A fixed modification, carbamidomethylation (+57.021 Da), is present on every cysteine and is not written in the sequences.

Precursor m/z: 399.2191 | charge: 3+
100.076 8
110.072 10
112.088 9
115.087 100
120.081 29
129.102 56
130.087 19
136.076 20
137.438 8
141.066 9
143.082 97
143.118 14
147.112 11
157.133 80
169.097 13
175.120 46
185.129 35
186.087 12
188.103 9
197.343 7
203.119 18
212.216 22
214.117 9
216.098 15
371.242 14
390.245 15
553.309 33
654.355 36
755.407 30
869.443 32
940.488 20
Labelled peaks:
175.120  y1 +R
390.245  y3 +SK
553.309  y4 +Y
654.355  y5 +T
755.407  y6 +T
869.443  y7 +N
940.488  y8 +A
185.129  b2 +IA
157.133  a2
115.087  int. AA-CO
143.082  int. AA
186.087  int. AN
188.103  int. NT-CO
214.117  int. AAA
216.098  int. NT
112.088  immonium R-NH3
136.076  immonium Y
Candidates: {"IAAANTTYSKR": "99%"}
Formula: C51H86N16O17 | Calculated monoisotopic mass: 1194.6357 Da | Precursor mass error: -0.2 ppm | Share of listed intensity explained: 72% | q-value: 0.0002 | Measured neutral mass: 1194.635 Da

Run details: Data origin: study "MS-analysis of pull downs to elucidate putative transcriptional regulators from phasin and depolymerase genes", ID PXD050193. Species of origin: Cupriavidus necator H16. Promoter pull-down assays with crude protein extracts of a Ralstonia eutropha (Cupriavidus necator) H16-derived PHA copolymer-producing strain were used to find putative transcriptional regulators of the phasin gene phaP1 and the depolymerase genes phaZ3 and phaZ5. Extracts came from the growth phase (24 h, basal PHA) and the PHA-accumulation phase (72 h) on canola oil. Recorded for this sample: strain: Re2058/pCB113 (derived from H16); material: promoter pull-down eluate from crude protein extract; medium: mineral salts medium with canola oil and urea; treatment: promoter DNA pull-down. The digesting enzyme was trypsin. Acquisition instrument: Q Exactive HF. Peaks come from MaxQuant's processed lists, in which most multiply charged fragments are given as 1+.